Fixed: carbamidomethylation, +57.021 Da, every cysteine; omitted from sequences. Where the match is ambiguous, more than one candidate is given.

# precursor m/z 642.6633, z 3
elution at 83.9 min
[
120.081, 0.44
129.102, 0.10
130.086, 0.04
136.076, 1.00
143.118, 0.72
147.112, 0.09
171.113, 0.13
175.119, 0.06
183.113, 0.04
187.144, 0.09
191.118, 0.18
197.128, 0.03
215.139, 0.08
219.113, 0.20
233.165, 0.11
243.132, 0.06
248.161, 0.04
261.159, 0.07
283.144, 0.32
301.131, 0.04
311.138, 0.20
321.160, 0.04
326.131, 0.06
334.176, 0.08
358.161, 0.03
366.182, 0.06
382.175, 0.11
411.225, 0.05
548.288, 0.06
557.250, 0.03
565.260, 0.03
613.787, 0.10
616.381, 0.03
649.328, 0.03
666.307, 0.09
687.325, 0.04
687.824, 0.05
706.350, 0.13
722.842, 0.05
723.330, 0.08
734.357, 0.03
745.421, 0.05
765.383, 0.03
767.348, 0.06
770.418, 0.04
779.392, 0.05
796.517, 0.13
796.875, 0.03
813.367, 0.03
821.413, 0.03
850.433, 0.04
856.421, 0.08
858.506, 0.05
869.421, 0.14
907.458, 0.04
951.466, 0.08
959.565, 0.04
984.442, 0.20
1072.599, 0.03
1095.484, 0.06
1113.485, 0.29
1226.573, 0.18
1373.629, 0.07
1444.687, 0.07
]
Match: LTASIEQPITALTVCMR with a sodium ion in place of a proton (+21.982 Da); the site is not settled [possible]
Observed mass: 1924.968 Da
Annotated peaks: {"175.119": "y1", "565.260": "y4", "666.307": "y5", "779.392": "y6", "850.433": "y7", "951.466": "y8", "856.421": "y15 2+", "215.139": "b2", "765.383": "b7", "197.128": "b2-H2O", "187.144": "a2"}

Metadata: Organism(s): Dicentrarchus labrax. Sample details: material: blood serum. Digestion protease: trypsin. The mass spectrometer was Orbitrap Exploris 480.